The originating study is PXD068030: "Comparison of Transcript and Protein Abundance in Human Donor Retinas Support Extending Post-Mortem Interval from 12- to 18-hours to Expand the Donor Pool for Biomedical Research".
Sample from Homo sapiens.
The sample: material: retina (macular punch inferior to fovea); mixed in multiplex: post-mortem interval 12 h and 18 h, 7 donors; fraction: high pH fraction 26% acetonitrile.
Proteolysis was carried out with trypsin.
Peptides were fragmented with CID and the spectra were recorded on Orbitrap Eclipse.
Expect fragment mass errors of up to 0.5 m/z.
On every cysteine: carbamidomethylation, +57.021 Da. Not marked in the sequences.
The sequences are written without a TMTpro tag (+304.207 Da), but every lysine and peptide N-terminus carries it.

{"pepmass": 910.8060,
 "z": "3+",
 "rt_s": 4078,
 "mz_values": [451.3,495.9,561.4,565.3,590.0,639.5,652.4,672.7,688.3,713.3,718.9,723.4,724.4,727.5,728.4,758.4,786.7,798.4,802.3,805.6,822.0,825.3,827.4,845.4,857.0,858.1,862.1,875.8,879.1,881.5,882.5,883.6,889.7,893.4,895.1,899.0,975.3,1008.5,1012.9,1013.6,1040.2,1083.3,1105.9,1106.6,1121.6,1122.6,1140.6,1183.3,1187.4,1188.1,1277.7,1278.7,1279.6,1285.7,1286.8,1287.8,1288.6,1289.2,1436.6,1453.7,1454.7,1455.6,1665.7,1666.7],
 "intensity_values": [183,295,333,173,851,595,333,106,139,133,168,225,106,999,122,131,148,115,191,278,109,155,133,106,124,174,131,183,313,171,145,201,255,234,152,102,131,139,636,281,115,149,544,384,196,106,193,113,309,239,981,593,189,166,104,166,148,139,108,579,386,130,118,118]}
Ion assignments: 451.3: y1 +K; 565.3: y2 +N; 652.4: y3 +S; 723.4: y4 +A; 881.5: y6 +SA; 1453.7: y12; 727.5: y12^2; 805.6: y14^2 +GV; 862.1: y15^2 +L; 758.4: b5; 845.4: b6 +S; 1008.5: b7 +Y; 1121.6: b8 +L; 561.4: b8^2; 590.0: b9^2 +G; 1277.7: b10 +V; 639.5: b10^2; 1040.2: b19^2; 1140.6: b21^2 +SN; 1436.6: y12-NH3; 827.4: b6-H2O; 724.4: y4+i; 1122.6: b8+i; 1278.7: b10+i; 1454.7: y12+i
Proposed sequence: DPLGASYLGVPSDADSSAASNK
Confidence: 0.99
Next best: none found
Modifications: only the fixed ones
Elemental formula: C105[13C]14H190N26[15N]4O42
Calculated monoisotopic mass: 2729.4005 Da
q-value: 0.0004
From protein: E3 ubiquitin-protein ligase HERC2 (HERC2, O95714)
Protein positions: 3345-3366
Measured neutral mass: 2729.396 Da
Order taken from the database: D1-A5, P11-S16, S17-A18